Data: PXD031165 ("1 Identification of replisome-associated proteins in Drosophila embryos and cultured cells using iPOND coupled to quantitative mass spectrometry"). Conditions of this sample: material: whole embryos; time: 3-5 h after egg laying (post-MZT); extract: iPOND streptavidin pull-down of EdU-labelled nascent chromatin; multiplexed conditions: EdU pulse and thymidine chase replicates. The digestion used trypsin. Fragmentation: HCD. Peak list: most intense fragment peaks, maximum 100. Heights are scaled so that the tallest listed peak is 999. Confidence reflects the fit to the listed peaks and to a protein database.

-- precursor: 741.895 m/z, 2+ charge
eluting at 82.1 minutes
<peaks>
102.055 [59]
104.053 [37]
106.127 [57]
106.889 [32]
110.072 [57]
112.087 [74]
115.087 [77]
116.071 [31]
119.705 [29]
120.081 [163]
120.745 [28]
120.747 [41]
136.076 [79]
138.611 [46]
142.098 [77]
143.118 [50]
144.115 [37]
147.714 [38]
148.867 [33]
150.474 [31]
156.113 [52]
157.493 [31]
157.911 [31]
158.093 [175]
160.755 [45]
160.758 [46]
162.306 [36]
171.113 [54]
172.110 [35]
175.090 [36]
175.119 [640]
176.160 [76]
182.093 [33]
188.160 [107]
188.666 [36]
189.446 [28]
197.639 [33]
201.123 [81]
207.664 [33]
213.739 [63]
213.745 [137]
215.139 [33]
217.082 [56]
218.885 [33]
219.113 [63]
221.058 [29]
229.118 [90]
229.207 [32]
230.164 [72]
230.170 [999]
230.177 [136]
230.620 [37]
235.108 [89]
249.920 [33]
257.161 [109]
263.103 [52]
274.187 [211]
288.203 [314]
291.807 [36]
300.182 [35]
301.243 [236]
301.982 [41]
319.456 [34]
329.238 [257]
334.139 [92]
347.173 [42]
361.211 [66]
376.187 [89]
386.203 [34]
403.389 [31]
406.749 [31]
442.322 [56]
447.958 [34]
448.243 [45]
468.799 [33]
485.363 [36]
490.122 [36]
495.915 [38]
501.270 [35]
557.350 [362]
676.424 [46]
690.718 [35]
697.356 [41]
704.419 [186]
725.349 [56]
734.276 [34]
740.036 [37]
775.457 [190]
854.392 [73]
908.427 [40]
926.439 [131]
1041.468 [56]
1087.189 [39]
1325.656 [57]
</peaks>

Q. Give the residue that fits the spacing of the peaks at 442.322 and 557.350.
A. Observed 115.028, residue mass 115.027, matched to aspartate (D).

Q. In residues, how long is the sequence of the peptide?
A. Its length is 11 residues.

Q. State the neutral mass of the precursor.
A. 1481.775 Da; that is (m/z − 1.00728) times 2.

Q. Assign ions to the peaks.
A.
ion	m/z
whole tag	230.170
y1	175.119
b3	557.350
b1	329.238
a1	301.243
y2	274.187
b5	775.457
b4	704.419
y1-NH3	158.093
immonium F	120.081
y8	926.439
y2-NH3	257.161
internal-DFA	334.139
internal-IDF	376.187
immonium R-NH3	112.087
immonium E	102.055
y9	1041.468
b2	442.322
a4	676.424
y8-H2O	908.427
immonium M	104.053
y3-NH3	386.203

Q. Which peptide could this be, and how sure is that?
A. [+229.1629]-VIDFAMSSEVR
Confidence: secure

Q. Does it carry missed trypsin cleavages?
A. Missed cleavages: none.

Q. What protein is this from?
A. Puromycin-sensitive aminopeptidase (Psa-RC, E8NH92), residues 958 to 968 (other genes whose proteins hold it: 3).